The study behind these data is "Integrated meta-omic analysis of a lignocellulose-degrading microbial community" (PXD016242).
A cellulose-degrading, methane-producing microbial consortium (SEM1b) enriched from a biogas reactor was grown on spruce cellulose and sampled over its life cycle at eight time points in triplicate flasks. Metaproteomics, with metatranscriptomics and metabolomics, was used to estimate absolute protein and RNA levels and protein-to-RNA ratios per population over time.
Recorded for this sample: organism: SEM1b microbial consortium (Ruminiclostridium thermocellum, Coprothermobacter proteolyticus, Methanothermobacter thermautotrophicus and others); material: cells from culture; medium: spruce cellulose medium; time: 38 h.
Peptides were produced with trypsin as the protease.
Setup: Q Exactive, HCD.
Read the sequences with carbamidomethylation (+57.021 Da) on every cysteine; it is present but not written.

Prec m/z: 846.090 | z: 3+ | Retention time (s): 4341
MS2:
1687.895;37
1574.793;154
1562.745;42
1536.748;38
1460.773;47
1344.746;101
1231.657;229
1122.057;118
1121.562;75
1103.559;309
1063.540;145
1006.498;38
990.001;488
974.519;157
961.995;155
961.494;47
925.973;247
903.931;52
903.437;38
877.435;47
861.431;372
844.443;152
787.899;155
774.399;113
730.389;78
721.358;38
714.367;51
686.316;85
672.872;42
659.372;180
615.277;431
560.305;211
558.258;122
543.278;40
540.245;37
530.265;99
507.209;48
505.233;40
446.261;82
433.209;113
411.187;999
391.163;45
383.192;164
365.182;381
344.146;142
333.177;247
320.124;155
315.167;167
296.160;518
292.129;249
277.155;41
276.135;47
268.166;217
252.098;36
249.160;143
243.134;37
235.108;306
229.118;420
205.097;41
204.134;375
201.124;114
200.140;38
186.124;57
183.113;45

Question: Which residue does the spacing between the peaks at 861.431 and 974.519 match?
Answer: Peak-to-peak difference 113.088; matches leucine or isoleucine (L/I), residue mass 113.084.

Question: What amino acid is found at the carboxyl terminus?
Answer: Lysine, i.e. K.

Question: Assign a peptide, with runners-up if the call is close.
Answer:
1) [Gln->pyro-Glu]-QALDFGAYIDDLKEISDVNLEGK, probability 99%

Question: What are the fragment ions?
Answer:
| m/z | ion |
|---|---|
| 183.11 | internal-IS-18 |
| 186.12 | y2-18 |
| 201.12 | internal-IS |
| 204.13 | y2 |
| 205.10 | internal-FG |
| 229.12 | internal-LD |
| 235.11 | internal-AY |
| 243.13 | internal-EI |
| 249.16 | internal-YI-28 |
| 268.17 | a3 |
| 276.14 | internal-FGA |
| 277.16 | internal-YI |
| 292.13 | internal-GAY |
| 296.16 | b3 |
| 315.17 | y3-18 |
| 320.12 | internal-DFG |
| 333.18 | y3 |
| 344.15 | internal-IDD |
| 383.19 | a4 |
| 391.16 | internal-DFGA |
| 411.19 | b4 |
| 433.21 | internal-LDFG |
| 446.26 | y4 |
| 507.21 | internal-YIDD |
| 530.27 | a5 |
| 540.25 | b5-18 |
| 543.28 | y5-17 |
| 558.26 | b5 |
| 560.31 | y5 |
| 615.28 | b6 |
| 659.37 | y6 |
| 672.87 | y12^2 |
| 686.32 | b7 |
| 730.39 | y13^2 |
| 774.40 | y7 |
| 787.90 | y14^2 |
| 844.44 | y15^2 |
| 861.43 | y8 |
| 925.97 | y16^2 |
| 961.49 | y17^2 |
| 974.52 | y9 |
| 990.00 | y18^2 |
| 1063.54 | y19^2 |
| 1103.56 | y10 |
| 1231.66 | y11 |
| 1344.75 | y12 |
| 1562.75 | b14 |
| 1574.79 | y14 |

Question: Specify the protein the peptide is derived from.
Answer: Thioredoxin reductase (Cthe_1946, A3DGT5, Acetivibrio thermocellus), residues 188 to 210.

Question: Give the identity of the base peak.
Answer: m/z 411.187: b4, the first 4 residues (QALD), charge 1+.

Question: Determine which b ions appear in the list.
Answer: b3, b4, b5, b6, b7 and b14.

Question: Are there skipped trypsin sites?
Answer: The missed-cleavage count is 1, with no cut after K13.